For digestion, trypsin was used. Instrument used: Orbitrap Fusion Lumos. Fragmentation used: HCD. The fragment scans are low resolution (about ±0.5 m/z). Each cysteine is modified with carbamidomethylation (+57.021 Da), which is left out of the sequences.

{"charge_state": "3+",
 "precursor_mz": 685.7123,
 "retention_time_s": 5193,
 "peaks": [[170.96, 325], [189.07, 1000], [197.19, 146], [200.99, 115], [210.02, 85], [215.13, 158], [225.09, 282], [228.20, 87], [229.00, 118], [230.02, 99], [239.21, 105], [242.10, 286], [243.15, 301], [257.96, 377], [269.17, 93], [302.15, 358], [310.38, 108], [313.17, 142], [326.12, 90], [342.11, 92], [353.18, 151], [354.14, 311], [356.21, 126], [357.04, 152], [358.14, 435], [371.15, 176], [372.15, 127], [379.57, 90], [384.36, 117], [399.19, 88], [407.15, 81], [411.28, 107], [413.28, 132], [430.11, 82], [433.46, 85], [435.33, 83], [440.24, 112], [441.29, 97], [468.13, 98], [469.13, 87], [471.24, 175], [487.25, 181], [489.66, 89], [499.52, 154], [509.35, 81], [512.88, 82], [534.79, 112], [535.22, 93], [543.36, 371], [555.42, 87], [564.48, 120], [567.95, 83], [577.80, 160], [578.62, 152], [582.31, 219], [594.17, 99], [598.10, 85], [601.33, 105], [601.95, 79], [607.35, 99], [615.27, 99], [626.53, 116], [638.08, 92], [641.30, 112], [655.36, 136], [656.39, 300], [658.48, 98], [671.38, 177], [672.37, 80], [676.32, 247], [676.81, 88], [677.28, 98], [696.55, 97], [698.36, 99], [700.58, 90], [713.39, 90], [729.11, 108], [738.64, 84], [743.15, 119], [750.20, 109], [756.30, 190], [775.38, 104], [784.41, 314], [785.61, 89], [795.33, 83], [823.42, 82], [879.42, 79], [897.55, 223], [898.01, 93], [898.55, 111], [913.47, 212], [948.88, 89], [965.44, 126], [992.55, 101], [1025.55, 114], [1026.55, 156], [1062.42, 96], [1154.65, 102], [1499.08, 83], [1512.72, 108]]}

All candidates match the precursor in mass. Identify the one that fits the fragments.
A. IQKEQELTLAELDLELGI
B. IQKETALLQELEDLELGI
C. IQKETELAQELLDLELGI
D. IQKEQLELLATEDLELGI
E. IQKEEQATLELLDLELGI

IQKETALLQELEDLELGI, listed as B.

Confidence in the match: secure, 99%
Explained peaks: 189.07 (y2), 302.15 (y3), 242.10 (b2), 671.38 (b6), 784.41 (b7), 897.55 (b8), 1025.55 (b9), 1154.65 (b10), 577.80 (b10 2+), 756.30 (b13 2+), 170.96 (y2-H2O), 641.30 (y6-H2O), 225.09 (b2-NH3), 353.18 (b3-NH3), 582.31 (b5-H2O), 879.42 (b8-H2O), 471.24 (a4), 672.37 (b6 M+1)